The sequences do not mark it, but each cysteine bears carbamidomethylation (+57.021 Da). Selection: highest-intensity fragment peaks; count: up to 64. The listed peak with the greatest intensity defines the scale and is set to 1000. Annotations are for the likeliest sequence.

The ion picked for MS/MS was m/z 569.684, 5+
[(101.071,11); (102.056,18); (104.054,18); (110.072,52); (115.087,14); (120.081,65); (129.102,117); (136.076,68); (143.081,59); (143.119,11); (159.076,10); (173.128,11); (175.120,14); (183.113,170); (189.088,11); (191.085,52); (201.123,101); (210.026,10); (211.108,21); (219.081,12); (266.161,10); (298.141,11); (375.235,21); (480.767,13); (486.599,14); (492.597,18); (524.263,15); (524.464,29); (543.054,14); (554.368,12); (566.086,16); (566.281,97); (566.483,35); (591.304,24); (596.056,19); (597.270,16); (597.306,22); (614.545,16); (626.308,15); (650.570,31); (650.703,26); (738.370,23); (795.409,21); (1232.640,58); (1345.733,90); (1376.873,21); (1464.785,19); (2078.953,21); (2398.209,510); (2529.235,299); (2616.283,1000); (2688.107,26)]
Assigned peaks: 102.056: a1, 104.054: imm M, 110.072: imm H, 136.076: imm Y, 159.076: internal GT, 175.120: y1, 191.085: internal SM-CO, 201.123: a2, 211.108: b2-H2O, 219.081: internal SM, 266.161: internal HK, 298.141: b3-H2O, 375.235: y3, 566.086: parent-H2O^5+, 566.281: parent-NH3^5+, 566.483: parent-NH3^5+ M+1, 591.304: y5, 597.306: y15^3+, 795.409: y13^2+, 1232.640: y10, 1345.733: y11, 2398.209: y20, 2529.235: y21, 2616.283: y22
Matches:
* EVSMDDHKLSLDELHRKYGTDLSR, probability 90%
PTMs: none
Matched intensity: 76%
Backbone bonds with an ion: 10 of 23
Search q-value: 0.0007
Protein match: Sodium/potassium-transporting ATPase subunit alpha-1 (Atp1a1, Q8VDN2)
Location: 38-61
Species: Mus musculus

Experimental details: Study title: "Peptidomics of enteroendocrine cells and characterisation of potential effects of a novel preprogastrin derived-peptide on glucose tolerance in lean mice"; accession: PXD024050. This sample is of Mus musculus origin. Protease digestion: not performed. The spectra were recorded on Q Exactive.